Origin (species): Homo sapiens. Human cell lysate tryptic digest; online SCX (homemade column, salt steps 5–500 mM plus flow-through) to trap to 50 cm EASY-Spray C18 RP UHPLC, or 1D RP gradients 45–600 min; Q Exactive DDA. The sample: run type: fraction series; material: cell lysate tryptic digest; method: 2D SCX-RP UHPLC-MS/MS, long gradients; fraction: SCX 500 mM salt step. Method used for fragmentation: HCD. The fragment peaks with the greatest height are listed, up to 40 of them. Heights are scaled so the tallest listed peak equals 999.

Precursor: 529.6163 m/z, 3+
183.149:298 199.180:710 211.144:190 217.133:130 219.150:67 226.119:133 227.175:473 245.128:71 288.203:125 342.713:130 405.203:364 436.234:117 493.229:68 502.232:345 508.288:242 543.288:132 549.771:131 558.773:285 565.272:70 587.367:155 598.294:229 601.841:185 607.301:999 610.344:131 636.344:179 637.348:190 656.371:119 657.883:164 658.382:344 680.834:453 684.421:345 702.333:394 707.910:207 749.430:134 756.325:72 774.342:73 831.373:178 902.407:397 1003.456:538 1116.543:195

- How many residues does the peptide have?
  13 residues.

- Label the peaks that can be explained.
  436.234 [y3 +NFR], 565.272 [y4 +E], 702.333 [y5 +H], 831.373 [y6 +Q[Deamidated]], 902.407 [y7 +A], 1003.456 [y8 +T], 502.232 [y8++], 1116.543 [y9 +L], 558.773 [y9++], 607.301 [y10++ +P], 405.203 [y10+++], 680.834 [y11++ +F], 227.175 [b2 +LL], 493.229 [y8-H2O++], 549.771 [y9-H2O++], 598.294 [y10-H2O++], 199.180 [a2], 183.149 [int PL-CO], 211.144 [int PL], 217.133 [int FP-CO], 245.128 [int FP]

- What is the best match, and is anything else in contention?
  * LLFPLTAQ[Deamidated]HENFR | 99%